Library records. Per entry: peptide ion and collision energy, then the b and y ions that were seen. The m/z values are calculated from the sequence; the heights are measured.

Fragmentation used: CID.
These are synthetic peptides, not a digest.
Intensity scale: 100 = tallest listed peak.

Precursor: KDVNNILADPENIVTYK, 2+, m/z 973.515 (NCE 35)
310.176, 3 = y2+
343.198, 3 = b3+
411.224, 14 = y3+
457.241, 3 = b4+
492.261, 3 = b9++
510.292, 12 = y4+
539.774, 4 = y9++
571.283, 3 = b5+
605.309, 2 = b11++
623.376, 5 = y5+
662.331, 2 = b12++
684.367, 22 = b6+
718.873, 6 = b13++
737.419, 11 = y6+
745.398, 1 = y13++
797.452, 21 = b7+
818.931, 4 = b15++
851.954, 8 = y15++
866.462, 2 = y7+
868.489, 25 = b8+
900.462, 3 = b16++
909.468, 1 = y16++
963.515, 100 = y8+
983.516, 87 = b9+
1078.542, 45 = y9+
1080.568, 7 = b10+
1149.579, 53 = y10+
1209.611, 5 = b11+
1262.663, 73 = y11+
1323.654, 3 = b12+
1375.747, 11 = y12+
1436.738, 9 = b13+
1489.790, 6 = y13+
1535.806, 15 = b14+
1603.833, 5 = y14+
1636.854, 5 = b15+
1702.901, 3 = y15+
1799.917, 2 = b16+
1817.928, 2 = y16+

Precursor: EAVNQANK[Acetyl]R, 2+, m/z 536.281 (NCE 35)
175.119, 9 = y1+
201.087, 11 = b2+
300.155, 10 = b3+
329.685, 2 = y5++
345.224, 34 = y2+
386.707, 69 = y6++
414.198, 9 = b4+
436.241, 49 = y7++
459.267, 77 = y3+
471.759, 5 = y8++
530.305, 100 = y4+
542.257, 1 = b5+
613.294, 9 = b6+
658.363, 35 = y5+
727.337, 4 = b7+
772.406, 60 = y6+
871.474, 6 = y7+
897.442, 4 = b8+

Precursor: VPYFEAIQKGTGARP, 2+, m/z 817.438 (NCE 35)
272.172, 2 = y2+
343.209, 2 = y3+
360.192, 3 = b3+
400.230, 6 = y4+
407.730, 9 = y8++
499.791, 4 = y10++
501.278, 8 = y5+
507.260, 4 = b4+
558.299, 46 = y6+
564.312, 3 = y11++
617.827, 2 = b11++
636.303, 11 = b5+
637.846, 21 = y12++
646.338, 2 = b12++
686.394, 36 = y7+
707.340, 14 = b6+
719.378, 39 = y13++
759.907, 79 = b14++
767.904, 100 = y14++
820.424, 4 = b7+
927.537, 31 = y9+
948.483, 14 = b8+
998.574, 39 = y10+
1076.578, 11 = b9+
1127.617, 27 = y11+
1133.599, 5 = b10+
1234.647, 4 = b11+
1274.685, 19 = y12+
1291.668, 2 = b12+
1362.705, 3 = b13+
1437.749, 12 = y13+

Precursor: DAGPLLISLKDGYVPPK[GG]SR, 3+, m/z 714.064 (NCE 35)
244.093, 2 = b3+
301.174, 4 = y4++
341.146, 1 = b4+
349.701, 61 = y5++
399.235, 7 = y6++
454.230, 2 = b5+
480.767, 2 = y7++
504.289, 2 = y3+
509.277, 2 = y8++
562.322, 2 = b11++
566.791, 2 = y9++
567.314, 9 = b6+
590.832, 3 = b12++
601.342, 18 = y4+
630.838, 2 = y10++
672.364, 13 = b13++
680.398, 10 = b7+
687.380, 6 = y11++
698.394, 100 = y5+
721.898, 1 = b14++
730.896, 10 = y12++
767.430, 2 = b8+
770.424, 1 = b15++
787.438, 18 = y13++
797.463, 8 = y6+
843.981, 3 = y14++
880.514, 3 = b9+
900.523, 2 = y15++
940.020, 7 = b17++
949.049, 5 = y16++
960.526, 6 = y7+
977.560, 5 = y17++
1008.609, 1 = b10+
1017.548, 9 = y8+
1123.636, 2 = b11+
1343.721, 4 = b13+
1442.789, 10 = b14+

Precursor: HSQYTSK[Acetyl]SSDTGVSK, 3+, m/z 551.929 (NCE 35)
234.145, 25 = y2+
309.138, 6 = b5++
333.213, 3 = y3+
347.174, 2 = y7++
353.157, 3 = b3+
390.235, 29 = y4+
437.706, 17 = b7++
475.743, 30 = y9++
481.222, 45 = b8++
491.282, 15 = y5+
516.220, 29 = b4+
519.259, 18 = y10++
524.738, 4 = b9++
569.783, 4 = y11++
582.252, 10 = b10++
606.309, 23 = y6+
617.268, 26 = b5+
632.776, 14 = b11++
661.286, 8 = b12++
693.341, 50 = y7+
704.300, 18 = b6+
710.821, 74 = b13++
754.337, 16 = b14++
780.373, 100 = y8+
874.405, 13 = b7+
950.479, 6 = y9+
961.437, 2 = b8+
1037.511, 3 = y10+

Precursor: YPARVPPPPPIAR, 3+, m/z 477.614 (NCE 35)
175.119, 9 = y1+
228.650, 1 = y4++
244.634, 2 = b4++
246.156, 2 = y2+
261.123, 7 = b2+
277.176, 7 = y5++
294.169, 4 = b5++
325.703, 16 = y6++
332.160, 2 = b3+
342.695, 42 = b6++
359.240, 5 = y3+
374.229, 15 = y7++
391.221, 100 = b7++
422.756, 68 = y8++
439.748, 100 = b8++
456.293, 53 = y4+
472.290, 6 = y9++
488.262, 12 = b4+
536.801, 6 = b10++
550.340, 2 = y10++
553.346, 94 = y5+
585.859, 25 = y11++
587.330, 47 = b5+
593.343, 9 = b11++
628.861, 7 = b12++
634.385, 26 = y12++
650.398, 57 = y6+
684.383, 8 = b6+
747.451, 15 = y7+
781.436, 6 = b7+
878.488, 1 = b8+

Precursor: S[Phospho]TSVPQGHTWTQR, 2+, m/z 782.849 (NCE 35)
269.053, 4 = b2+
303.178, 2 = y2+
356.085, 1 = b3+
404.225, 5 = y3+
414.709, 1 = y6++
437.676, 2 = b8++
443.220, 1 = y7++
455.154, 2 = b4+
488.200, 1 = b9++
507.249, 1 = y8++
555.776, 100 = y9++
590.305, 6 = y4+
605.310, 18 = y10++
631.764, 1 = b11++
648.826, 17 = y11++
680.265, 1 = b6+
691.352, 10 = y5+
695.793, 3 = b12++
699.350, 22 = y12++
737.287, 1 = b7+
828.411, 4 = y6+
874.345, 3 = b8+
885.433, 10 = y7+
975.393, 2 = b9+
1013.491, 2 = y8+
1110.544, 51 = y9+

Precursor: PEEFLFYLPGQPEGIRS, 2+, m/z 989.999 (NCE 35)
356.145, 4 = b3+
432.257, 3 = y4+
503.214, 4 = b4+
616.298, 5 = b5+
658.352, 22 = y6+
682.354, 1 = y12++
763.366, 11 = b6+
786.410, 2 = y7+
843.432, 4 = y8+
926.429, 19 = b7+
937.478, 8 = b16++
940.485, 100 = y9+
941.473, 49 = y16++
1039.514, 37 = b8+
1053.569, 23 = y10+
1136.566, 1 = b9+
1216.632, 20 = y11+
1321.646, 12 = b11+
1363.700, 13 = y12+
1476.785, 2 = y13+
1547.742, 1 = b13+
1717.847, 1 = b15+